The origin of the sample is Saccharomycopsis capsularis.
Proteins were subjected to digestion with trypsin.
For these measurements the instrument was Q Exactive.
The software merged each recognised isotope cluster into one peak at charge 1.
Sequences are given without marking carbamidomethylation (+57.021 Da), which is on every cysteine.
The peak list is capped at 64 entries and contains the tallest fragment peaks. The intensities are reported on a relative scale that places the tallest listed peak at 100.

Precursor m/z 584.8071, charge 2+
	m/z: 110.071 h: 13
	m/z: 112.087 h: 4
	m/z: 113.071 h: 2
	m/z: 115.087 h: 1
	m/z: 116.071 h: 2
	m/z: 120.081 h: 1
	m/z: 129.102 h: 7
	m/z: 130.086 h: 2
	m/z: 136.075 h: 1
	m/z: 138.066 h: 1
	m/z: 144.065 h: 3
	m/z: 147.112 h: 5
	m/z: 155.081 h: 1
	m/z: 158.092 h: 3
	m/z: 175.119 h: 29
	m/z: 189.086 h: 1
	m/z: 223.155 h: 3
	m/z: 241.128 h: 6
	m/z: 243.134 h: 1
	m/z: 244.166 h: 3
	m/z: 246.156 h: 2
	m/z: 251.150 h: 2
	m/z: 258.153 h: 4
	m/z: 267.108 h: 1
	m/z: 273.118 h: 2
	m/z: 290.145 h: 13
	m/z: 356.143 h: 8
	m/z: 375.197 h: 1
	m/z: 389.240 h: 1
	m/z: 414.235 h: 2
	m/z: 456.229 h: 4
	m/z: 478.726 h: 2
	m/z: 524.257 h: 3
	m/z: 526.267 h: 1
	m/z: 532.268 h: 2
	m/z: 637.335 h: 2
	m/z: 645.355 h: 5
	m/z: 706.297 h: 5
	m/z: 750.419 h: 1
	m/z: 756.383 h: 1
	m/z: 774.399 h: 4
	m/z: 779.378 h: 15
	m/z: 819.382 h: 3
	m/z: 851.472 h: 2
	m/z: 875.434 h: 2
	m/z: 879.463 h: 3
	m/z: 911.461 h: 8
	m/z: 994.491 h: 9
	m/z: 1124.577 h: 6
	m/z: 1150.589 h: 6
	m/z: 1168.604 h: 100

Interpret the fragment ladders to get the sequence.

At charge 2+, a precursor m/z of 584.8071 gives a neutral mass of 1167.600 Da.

The y series is read from the C-terminus and starts from water plus a proton (19.018):
y1 175.119: +156.101 = R
y2 290.145: +115.026 = D
y4 532.268: +242.123 = a gap consistent with E + L/I, or K + N
y5 645.355: +113.087 = L/I
y6 774.399: +129.044 = a gap consistent with E
y7 911.461: +137.062 = H
Difference between MH+ and the last y ion: 257.15 = a gap consistent with E + K, or R + T

Starting from a proton (1.007), the b series reads from the N-terminus:
b2 258.153: +257.146 = a gap consistent with E + K, or R + T
b4 524.257: +266.104 = a gap consistent with E + H
b5 637.335: +113.078 = L/I
b6 750.419: +113.084 = L/I
b7 879.463: +129.044 = E
b8 994.491: +115.028 = D
From the last b ion to the whole peptide (MH+ - H2O): 156.11 = R

These steps get as far as [gap 257.146]H[gap 129.044]LLEDR, leaving the gaps open. I and L are not distinguished.

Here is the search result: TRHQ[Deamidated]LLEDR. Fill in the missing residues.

Gap 257.146 -> TR (257.149)
Gap 129.044 -> Q[Deamidated] (129.043)
The peptide's calculated mass is 1167.600 Da.

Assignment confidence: 99%
Peak annotations:
175.119  y1 +R
290.145  y2 +D
532.268  y4 +LE
645.355  y5 +L
774.399  y6 +Q[Deamidated]
911.461  y7 +H
456.229  y7(2+)
258.153  b2 +TR
524.257  b4 +HQ[Deamidated]
637.335  b5 +L
750.419  b6 +L
879.463  b7 +E
994.491  b8 +D
158.092  y1-NH3
273.118  y2-NH3
756.383  y6-H2O
241.128  b2-NH3
851.472  a7
1168.604  prec
110.071  imm(H)
112.087  imm(R-NH3)